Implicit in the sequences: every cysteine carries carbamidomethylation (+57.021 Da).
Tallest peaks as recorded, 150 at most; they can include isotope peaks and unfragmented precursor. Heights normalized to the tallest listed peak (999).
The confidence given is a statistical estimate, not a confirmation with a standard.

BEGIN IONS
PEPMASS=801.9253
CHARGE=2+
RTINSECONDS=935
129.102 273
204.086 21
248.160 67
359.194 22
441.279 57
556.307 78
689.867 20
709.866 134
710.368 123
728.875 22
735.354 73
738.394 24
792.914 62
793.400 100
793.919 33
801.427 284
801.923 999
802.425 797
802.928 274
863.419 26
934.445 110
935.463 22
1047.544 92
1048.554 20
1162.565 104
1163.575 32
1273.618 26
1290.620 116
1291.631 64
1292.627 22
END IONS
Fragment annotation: 248.160 -> y2 | 735.354 -> y6 | 863.419 -> y7 | 934.445 -> y8 | 1047.544 -> y9 | 1162.565 -> y10 | 1290.620 -> y11 | 709.866 -> y12²⁺ | 441.279 -> b4 | 556.307 -> b5 | 728.875 -> b13²⁺ | 129.102 -> y1-H2O | 359.194 -> y3-H2O | 1273.618 -> y11-NH3 | 792.914 -> prec-H2O²⁺ | 793.400 -> prec-NH3²⁺ | 801.923 -> prec²⁺ | 710.368 -> y12²⁺ M+1 | 802.425 -> prec²⁺ M+1 | 802.928 -> prec²⁺ M+2 | 1048.554 -> y9 M+1 | 1163.575 -> y10 M+1 | 1291.631 -> y11 M+1 | 1292.627 -> y11 M+2
Ranking:
1. ALKQDLAQSRDETK (confident, 99%)
Mods: none; Formula: C66H115N21O25; Backbone bonds with an ion: 9 of 13; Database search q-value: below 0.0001; Precursor neutral mass: 1601.836 Da; Stretches of unproven order: A1-L2, S9-E12

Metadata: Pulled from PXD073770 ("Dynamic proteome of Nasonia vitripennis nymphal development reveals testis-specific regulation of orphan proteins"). The sample originates from Nasonia vitripennis. Digested with trypsin. MS instrument: Q Exactive HF.